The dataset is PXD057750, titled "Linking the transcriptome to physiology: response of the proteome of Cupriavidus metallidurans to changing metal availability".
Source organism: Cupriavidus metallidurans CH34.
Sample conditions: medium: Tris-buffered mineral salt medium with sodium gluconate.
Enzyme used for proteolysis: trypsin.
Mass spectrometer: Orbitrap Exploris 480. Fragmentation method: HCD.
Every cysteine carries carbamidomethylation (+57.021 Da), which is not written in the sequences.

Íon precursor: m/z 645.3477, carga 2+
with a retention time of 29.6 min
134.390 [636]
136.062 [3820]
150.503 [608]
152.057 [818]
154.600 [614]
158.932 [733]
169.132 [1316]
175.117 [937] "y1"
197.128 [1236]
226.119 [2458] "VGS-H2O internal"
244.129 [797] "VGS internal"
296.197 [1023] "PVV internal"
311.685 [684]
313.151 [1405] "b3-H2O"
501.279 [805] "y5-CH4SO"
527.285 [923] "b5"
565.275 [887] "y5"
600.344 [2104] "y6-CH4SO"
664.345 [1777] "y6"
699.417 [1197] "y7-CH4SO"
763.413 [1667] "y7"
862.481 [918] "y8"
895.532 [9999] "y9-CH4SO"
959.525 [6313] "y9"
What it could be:
1. SDKPVVVVGSM[Oxidation]R | 0.99
Modifications: oxidation on M11
Formula: C54H96N16O18S
Theoretical neutral mass: 1288.6809 Da
Error: -0.1 ppm
Share of listed intensity explained: 76%
Bond coverage: 6 of 11
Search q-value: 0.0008
From protein: Periplasmic L-asparaginase II (ansB, Q1LN10)
Species: Cupriavidus metallidurans
Order not shown by the fragments: S1-K3, V8-M11